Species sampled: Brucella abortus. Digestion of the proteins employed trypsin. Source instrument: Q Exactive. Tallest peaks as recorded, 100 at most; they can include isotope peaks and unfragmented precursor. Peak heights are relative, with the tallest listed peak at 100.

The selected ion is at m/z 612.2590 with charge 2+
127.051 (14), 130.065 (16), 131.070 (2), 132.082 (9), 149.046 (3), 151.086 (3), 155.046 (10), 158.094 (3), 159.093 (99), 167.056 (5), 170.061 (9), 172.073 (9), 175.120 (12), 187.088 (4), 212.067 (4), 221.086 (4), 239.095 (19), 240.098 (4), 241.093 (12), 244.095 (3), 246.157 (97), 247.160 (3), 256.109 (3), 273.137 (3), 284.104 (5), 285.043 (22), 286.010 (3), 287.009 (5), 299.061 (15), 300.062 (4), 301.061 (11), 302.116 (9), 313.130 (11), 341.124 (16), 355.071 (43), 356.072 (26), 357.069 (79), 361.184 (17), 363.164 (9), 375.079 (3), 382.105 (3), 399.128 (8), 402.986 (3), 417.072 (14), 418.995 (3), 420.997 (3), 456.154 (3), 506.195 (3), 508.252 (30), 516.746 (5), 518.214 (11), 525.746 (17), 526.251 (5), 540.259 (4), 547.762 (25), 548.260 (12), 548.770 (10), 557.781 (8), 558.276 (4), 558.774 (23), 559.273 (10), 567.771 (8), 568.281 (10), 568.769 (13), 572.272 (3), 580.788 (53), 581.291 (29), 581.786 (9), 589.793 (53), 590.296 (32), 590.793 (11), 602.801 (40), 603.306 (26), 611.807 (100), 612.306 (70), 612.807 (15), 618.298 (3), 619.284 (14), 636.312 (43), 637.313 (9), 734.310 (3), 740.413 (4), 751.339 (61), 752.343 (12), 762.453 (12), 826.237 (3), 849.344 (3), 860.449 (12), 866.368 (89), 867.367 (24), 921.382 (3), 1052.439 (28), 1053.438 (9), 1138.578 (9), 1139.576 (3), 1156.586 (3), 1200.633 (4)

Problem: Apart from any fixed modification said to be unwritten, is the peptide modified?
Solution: The answer is no.

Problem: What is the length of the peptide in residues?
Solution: Length: 10 residues.

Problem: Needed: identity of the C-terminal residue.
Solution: Arginine (R)

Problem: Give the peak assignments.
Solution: y1 +R (175.12), y2 +A (246.16), y3 +D (361.18), y4 +F (508.25), y5 +Q (636.31), y6 +D (751.34), y7 +D (866.37), y8 +W (1052.44), b2 +GN (172.07), y1-NH3 (158.09), y5-H2O (618.30), y5-NH3 (619.28), y6-NH3 (734.31), y7-NH3 (849.34), y8-NH3++ (518.21), b2-NH3 (155.05), b3-NH3 (341.12), b4-NH3 (456.15), int(DQ) (244.10), int(WD) (302.12), imm. W (159.09), y2 13C (247.16), y5 13C (637.31), y6 13C (752.34), y7 13C (867.37), y8 13C (1053.44)

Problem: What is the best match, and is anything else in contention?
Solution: GNWDDQFDAR, 0.99